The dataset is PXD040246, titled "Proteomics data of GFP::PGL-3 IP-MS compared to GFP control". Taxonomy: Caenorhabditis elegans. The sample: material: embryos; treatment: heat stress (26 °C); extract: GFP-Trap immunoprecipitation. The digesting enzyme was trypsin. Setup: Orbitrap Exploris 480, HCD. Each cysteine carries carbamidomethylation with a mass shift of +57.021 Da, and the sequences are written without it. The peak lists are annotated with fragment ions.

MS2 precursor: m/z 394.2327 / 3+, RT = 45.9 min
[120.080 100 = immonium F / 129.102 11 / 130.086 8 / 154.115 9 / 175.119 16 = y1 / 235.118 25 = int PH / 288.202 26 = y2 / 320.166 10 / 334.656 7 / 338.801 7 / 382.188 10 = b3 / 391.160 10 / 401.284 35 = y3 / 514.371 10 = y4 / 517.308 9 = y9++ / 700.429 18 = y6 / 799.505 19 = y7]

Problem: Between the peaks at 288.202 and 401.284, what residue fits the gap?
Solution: They sit 113.082 apart, and that matches leucine or isoleucine (L/I) (residue mass 113.084).

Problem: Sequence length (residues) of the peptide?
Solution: Peptide length = 10 residues.

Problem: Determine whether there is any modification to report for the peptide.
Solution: The answer is no.

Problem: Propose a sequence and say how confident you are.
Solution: FPHVGELLLR, 0.99

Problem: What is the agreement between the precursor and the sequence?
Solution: Expected m/z 394.2328; deviation -0.1 ppm.